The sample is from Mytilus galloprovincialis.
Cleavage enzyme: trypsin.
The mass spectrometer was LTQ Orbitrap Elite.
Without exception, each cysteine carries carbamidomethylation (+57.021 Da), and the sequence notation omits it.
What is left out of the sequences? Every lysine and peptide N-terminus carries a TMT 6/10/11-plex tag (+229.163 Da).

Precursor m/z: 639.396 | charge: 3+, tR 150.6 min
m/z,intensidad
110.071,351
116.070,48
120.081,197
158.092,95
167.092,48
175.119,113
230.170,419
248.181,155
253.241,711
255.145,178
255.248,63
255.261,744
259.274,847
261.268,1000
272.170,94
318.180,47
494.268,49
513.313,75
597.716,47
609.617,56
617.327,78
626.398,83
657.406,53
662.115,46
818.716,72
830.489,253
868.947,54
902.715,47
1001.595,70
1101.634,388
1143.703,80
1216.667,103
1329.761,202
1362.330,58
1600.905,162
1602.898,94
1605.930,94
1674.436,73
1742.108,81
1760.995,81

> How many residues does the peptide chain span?
13 residues long.

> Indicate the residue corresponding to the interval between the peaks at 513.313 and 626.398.
Gap: 113.085 | Match: leucine or isoleucine (L/I) | Residue mass: 113.084

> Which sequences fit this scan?
KIDTGLGFLIQPR - high

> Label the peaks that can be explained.
* 120.081 = immonium F
* 158.092 = y1-NH3
* 175.119 = y1
* 230.170 = cleaved tag
* 255.145 = y2-NH3
* 272.170 = y2
* 318.180 = int LGF
* 513.313 = y4
* 626.398 = y5
* 830.489 = y7
* 1101.634 = y10
* 1143.703 = b7
* 1216.667 = y11
* 1329.761 = y12

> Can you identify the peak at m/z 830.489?
Peak m/z 830.489 -> y7: the last 7 residues (GFLIQPR), charge 1+.

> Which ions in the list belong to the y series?
y1, y2, y4, y5, y7, y10, y11 and y12.

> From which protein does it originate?
Nitric oxide synthase 1 (MGAL_10B001280, A0A8B6G6T2), residues 27 to 39.

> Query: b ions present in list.
b7.